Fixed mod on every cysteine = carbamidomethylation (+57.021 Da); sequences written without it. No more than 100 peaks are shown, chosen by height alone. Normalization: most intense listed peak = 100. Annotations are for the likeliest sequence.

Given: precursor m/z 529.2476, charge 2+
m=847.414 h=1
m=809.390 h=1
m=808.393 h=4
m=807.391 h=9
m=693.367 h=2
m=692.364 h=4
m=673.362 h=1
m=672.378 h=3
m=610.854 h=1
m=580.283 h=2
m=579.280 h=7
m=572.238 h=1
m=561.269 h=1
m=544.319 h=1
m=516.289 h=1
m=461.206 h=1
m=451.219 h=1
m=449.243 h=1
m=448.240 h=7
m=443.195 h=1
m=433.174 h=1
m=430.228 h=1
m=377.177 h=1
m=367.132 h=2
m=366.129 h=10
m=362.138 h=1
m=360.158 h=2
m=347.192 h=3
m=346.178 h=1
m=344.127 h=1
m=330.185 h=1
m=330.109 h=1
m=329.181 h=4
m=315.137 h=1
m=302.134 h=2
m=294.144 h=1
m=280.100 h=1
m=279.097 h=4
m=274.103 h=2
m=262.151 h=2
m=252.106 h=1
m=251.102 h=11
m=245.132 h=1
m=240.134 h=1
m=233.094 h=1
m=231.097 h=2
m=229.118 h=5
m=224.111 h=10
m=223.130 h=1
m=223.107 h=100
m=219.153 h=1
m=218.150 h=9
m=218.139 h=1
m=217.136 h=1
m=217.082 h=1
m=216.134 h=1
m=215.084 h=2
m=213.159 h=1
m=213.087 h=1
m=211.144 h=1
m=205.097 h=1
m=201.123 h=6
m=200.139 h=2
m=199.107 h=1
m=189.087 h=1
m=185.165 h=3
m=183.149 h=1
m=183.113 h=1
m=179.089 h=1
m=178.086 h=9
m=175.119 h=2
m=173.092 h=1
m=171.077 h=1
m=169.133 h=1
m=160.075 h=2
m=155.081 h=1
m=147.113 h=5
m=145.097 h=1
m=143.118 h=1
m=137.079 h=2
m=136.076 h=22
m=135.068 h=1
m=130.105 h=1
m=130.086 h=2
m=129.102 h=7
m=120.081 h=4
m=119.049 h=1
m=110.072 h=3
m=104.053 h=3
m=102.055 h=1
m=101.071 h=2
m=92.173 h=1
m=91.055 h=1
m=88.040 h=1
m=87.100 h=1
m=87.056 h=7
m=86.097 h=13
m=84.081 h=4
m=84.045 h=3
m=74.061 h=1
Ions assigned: 147.113 y1 +K | 218.150 y2 +A | 347.192 y3 +E | 448.240 y4 +T | 579.280 y5 +M | 692.364 y6 +L | 807.391 y7 +D | 251.102 b2 +SY | 366.129 b3 +D | 129.102 y1-H2O | 130.086 y1-NH3 | 200.139 y2-H2O | 201.123 y2-NH3 | 329.181 y3-H2O | 430.228 y4-H2O | 561.269 y5-H2O | 233.094 b2-H2O | 461.206 b4-H2O | 223.107 a2 | 213.087 int(TE-H2O) | 217.136 int(LM-CO) | 229.118 int(DL) | 231.097 int(TE) | 245.132 int(LM) | 279.097 int(YD) | 302.134 int(TEA) | 344.127 int(MTE-H2O) | 346.178 int(LMT) | 360.158 int(DLM) | 362.138 int(MTE) | 433.174 int(MTEA) | 74.061 immonium T | 84.045 immonium E-H2O | 84.081 immonium K-NH3 | 86.097 immonium L/I | 88.040 immonium D | 102.055 immonium E | 104.053 immonium M | 136.076 immonium Y | 87.100 immonium L/I+i | 130.105 y1-H2O+i | 137.079 immonium Y+i | 219.153 y2+i | 224.111 a2+i | 252.106 b2+i | 280.100 int(YD)+i | 330.185 y3-H2O+i | 367.132 b3+i | 449.243 y4+i | 580.283 y5+i | 693.367 y6+i | 808.393 y7+i | 809.390 y7+2i
Peptide candidates:
  SYDLMTEAK | very high
Elemental formula: C45H72N10O17S; Calculated monoisotopic mass: 1056.4798 Da; Precursor error: +0.8 ppm; Matched intensity: 81%; Source protein: 2,3-bisphosphoglycerate-independent phosphoglycerate mutase (gpmI, B6EHF5); Residues: 208-216; Protein's organism: Aliivibrio salmonicida

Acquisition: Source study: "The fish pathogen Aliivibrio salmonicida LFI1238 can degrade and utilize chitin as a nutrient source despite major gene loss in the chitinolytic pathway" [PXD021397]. The sample was sourced from Aliivibrio salmonicida LFI1238. Sample conditions: strain: LFI1238; medium: minimal medium with 1% beta-chitin as sole carbon source; time: mid-exponential phase. Enzyme used for proteolysis: trypsin. The peptide ions were fragmented by HCD; the mass spectrometer was Q Exactive.